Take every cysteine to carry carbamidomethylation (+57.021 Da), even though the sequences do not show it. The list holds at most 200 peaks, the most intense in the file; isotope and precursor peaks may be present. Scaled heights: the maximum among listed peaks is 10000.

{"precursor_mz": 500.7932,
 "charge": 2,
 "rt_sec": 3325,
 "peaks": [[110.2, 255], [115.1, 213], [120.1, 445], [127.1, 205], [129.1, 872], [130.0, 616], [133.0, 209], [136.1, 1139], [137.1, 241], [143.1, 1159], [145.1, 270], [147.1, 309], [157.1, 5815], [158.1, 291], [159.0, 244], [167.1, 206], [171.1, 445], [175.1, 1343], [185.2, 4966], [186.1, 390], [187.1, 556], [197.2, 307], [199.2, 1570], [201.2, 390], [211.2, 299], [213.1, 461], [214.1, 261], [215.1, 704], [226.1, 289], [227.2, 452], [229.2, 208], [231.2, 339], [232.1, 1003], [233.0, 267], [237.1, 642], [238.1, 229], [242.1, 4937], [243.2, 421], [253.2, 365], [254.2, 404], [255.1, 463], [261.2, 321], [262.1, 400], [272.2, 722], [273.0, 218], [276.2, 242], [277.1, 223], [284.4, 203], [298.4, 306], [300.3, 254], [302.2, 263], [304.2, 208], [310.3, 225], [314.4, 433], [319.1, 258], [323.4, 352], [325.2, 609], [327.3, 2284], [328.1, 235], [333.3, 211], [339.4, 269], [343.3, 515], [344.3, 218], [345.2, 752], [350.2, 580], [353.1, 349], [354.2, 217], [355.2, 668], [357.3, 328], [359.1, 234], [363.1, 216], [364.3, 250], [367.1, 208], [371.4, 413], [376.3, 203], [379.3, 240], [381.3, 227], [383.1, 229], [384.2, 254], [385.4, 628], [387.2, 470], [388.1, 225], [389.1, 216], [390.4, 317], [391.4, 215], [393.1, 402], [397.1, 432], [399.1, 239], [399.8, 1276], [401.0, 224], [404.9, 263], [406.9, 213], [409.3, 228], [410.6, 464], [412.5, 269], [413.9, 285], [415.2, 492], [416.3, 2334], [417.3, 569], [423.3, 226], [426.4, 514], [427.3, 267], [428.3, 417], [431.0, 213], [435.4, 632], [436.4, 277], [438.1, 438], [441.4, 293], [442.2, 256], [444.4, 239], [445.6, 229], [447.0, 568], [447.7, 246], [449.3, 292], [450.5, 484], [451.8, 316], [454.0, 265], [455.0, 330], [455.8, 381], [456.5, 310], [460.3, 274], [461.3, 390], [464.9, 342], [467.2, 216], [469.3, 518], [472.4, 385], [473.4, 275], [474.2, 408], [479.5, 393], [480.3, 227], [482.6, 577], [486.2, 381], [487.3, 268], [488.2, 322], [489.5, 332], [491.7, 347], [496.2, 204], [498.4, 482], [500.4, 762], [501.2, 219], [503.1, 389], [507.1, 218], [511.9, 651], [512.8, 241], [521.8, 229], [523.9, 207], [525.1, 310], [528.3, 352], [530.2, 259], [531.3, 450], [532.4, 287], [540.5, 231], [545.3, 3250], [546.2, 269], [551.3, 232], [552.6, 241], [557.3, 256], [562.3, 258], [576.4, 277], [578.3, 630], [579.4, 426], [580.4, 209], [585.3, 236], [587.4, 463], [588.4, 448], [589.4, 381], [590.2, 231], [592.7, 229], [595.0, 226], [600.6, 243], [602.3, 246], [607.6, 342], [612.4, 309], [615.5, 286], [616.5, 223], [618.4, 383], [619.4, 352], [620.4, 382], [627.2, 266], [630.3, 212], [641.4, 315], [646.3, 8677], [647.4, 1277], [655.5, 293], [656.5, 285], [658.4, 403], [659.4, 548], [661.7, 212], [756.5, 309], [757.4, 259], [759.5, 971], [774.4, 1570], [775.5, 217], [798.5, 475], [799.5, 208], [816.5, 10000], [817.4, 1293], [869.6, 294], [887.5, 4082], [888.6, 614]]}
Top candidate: IAGLTEALGR (0.99)
Molecular formula: C43H77N13O14
Precursor error: +0.6 ppm
Bond coverage: 9 of 9
From protein: NAD(P)/FAD-dependent oxidoreductase (HKX05_19345, A0A7Y7QZJ6)
Location: 113-122
Order taken from the database: none
Fragment annotation: 175.1 y1+, 232.1 y2+, 345.2 y3+, 416.3 y4+, 545.3 y5+, 646.3 y6+, 759.5 y7+, 816.5 y8+, 887.5 y9+, 185.2 b2+, 242.1 b3+, 585.3 b6+, 399.8 y8-H2O++, 167.1 b2-H2O+, 157.1 a2+, 327.3 a4+ or y3-H2O+, 417.3 y4+ 13C, 546.2 y5+ 13C, 647.4 y6+ 13C, 817.4 y8+ 13C, 888.6 y9+ 13C

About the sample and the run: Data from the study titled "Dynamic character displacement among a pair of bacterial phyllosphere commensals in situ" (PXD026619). The study covers Rhizobium sp. Leaf68 and Sphingomonas sp. Leaf257. Two leaf commensal bacteria, Sphingomonas Leaf257 and Rhizobium Leaf68, were recovered from Arabidopsis phyllosphere after mono- or co-colonization and their proteomes compared. Growth on agar served as a reference to in planta conditions. The aim was to test whether co-occurrence shifts proteome allocation. Peptides were generated by digestion with trypsin. The measurements used Orbitrap Fusion as the mass spectrometer and HCD for fragmentation. Low-resolution MS/MS; allow 0.5 m/z on fragment masses.